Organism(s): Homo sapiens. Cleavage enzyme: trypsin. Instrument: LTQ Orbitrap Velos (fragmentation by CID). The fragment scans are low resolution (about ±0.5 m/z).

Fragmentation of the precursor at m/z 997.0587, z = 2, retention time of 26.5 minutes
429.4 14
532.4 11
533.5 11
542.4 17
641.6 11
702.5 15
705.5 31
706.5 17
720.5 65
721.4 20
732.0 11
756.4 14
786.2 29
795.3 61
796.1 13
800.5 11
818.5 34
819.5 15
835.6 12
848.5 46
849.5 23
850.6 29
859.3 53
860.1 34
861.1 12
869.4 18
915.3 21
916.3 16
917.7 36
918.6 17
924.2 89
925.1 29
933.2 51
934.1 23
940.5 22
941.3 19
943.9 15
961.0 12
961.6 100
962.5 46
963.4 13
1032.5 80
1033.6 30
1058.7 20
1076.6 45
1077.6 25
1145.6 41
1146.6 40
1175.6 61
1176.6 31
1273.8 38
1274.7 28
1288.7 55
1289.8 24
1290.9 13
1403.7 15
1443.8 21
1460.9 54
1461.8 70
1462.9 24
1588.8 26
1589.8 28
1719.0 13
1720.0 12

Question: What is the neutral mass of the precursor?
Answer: Applying (m/z − 1.00728) × 2 yields 1992.103 Da.

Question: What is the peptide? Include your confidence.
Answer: IYKKGDIVDIKGMGTVQK 99%

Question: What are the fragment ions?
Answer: 532.4 [y5] | 702.5 [y13++ or y7-H2O] | 705.5 [b6] | 706.5 [b6 isotope] | 720.5 [y7] | 721.4 [y7 isotope] | 786.2 [y15-H2O++] | 795.3 [y15++] | 800.5 [b7-H2O] | 818.5 [b7] | 819.5 [b7 isotope] | 848.5 [y8] | 849.5 [y8 isotope] | 859.3 [y16++] | 917.7 [b8] | 918.6 [b8 isotope] | 924.2 [b17++] | 940.5 [y17++] | 961.6 [y9] | 962.5 [y9 isotope] | 1032.5 [b9] | 1033.6 [b9 isotope] | 1076.6 [y10] | 1077.6 [y10 isotope] | 1145.6 [b10] | 1175.6 [y11] | 1176.6 [y11 isotope] | 1273.8 [b11] | 1274.7 [b11 isotope] | 1288.7 [y12] | 1289.8 [y12 isotope] | 1403.7 [y13] | 1443.8 [b13-H2O or y14-NH3] | 1460.9 [y14] | 1461.8 [b13] | 1462.9 [b13 isotope] | 1588.8 [y15] | 1589.8 [y15 isotope] | 1719.0 [b16] | 1720.0 [b16 isotope]